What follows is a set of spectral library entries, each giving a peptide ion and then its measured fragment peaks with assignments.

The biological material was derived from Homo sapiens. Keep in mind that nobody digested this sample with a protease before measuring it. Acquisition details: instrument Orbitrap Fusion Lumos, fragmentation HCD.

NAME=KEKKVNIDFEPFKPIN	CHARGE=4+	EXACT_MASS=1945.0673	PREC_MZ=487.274
| Mass | I(rel) | assignment |
| ----- | ----- | ----- |
| 110.071 | 25 |  |
| 120.081 | 76 | F immonium |
| 129.102 | 100 |  |
| 130.050 | 14 |  |
| 133.061 | 64 | y1 |
| 136.076 | 23 |  |
| 178.258 | 13 |  |
| 183.149 | 36 | internal-PI-CO |
| 200.139 | 16 |  |
| 211.144 | 23 | internal-PI |
| 217.134 | 17 | internal-PF-CO |
| 235.107 | 17 |  |
| 240.134 | 11 | b2-H2O |
| 245.128 | 19 | internal-PF |
| 276.171 | 12 | internal-FK |
| 278.186 | 12 |  |
| 326.171 | 12 | y3-NH3 |
| 339.239 | 10 | internal-KPI |
| 343.197 | 49 | y3 |
| 349.697 | 9 | y6-NH3++ |
| 358.210 | 55 | y6++ |
| 373.223 | 26 | internal-PFK |
| 459.249 | 15 |  |
| 469.770 | 12 | b8-NH3++ |
| 471.293 | 27 | y4 |
| 478.283 | 49 | b8++ |
| 529.305 | 10 |  |
| 537.820 | 21 |  |
| 543.304 | 22 | b9-NH3++ |
| 551.817 | 80 | b9++ |
| 583.361 | 16 | internal-PFKPI |
| 602.340 | 11 |  |
| 607.830 | 12 | b10-NH3++ |
| 616.338 | 41 | b10++ |
| 618.362 | 24 | y5 |
| 698.384 | 17 | y6-NH3 |
| 715.415 | 52 | y6 |
| 738.402 | 11 | b12++ |
| 840.533 | 14 | b7 |
| 974.532 | 12 |  |
Confidence: 0.99

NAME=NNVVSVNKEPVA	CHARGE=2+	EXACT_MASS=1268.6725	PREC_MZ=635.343
| Mass | I(rel) | assignment |
| ----- | ----- | ----- |
| 110.071 | 11 |  |
| 120.081 | 6 |  |
| 129.102 | 49 |  |
| 136.076 | 9 |  |
| 143.118 | 7 |  |
| 169.134 | 12 | internal-PV-CO |
| 178.262 | 21 |  |
| 184.072 | 12 |  |
| 197.129 | 14 | internal-PV |
| 201.098 | 5 | a2 |
| 212.067 | 21 | b2-NH3 |
| 226.119 | 9 |  |
| 229.093 | 100 | b2 |
| 243.145 | 12 | internal-NK |
| 283.140 | 7 |  |
| 286.176 | 25 | y3 |
| 300.167 | 7 | a3 |
| 311.135 | 11 | b3-NH3 |
| 328.161 | 83 | b3 |
| 372.187 | 7 | internal-NKE |
| 382.208 | 8 |  |
| 427.230 | 9 | b4 |
| 429.245 | 10 | internal-SVNK |
| 471.256 | 6 | internal-VNKE |
| 528.315 | 8 |  |
| 540.277 | 9 |  |
| 543.311 | 6 | y5 |
| 558.288 | 31 |  |
| 639.345 | 9 | y6-H2O |
| 655.339 | 7 |  |
| 657.357 | 51 | y6 |
| 745.453 | 5 |  |
| 754.410 | 17 |  |
| 756.427 | 15 | y7 |
| 843.457 | 27 | y8 |
| 853.479 | 12 |  |
| 942.527 | 24 | y9 |
| 966.497 | 5 | b9-H2O |
| 967.489 | 8 | b9-NH3 |
| 984.511 | 24 | b9 |
Confidence: 0.99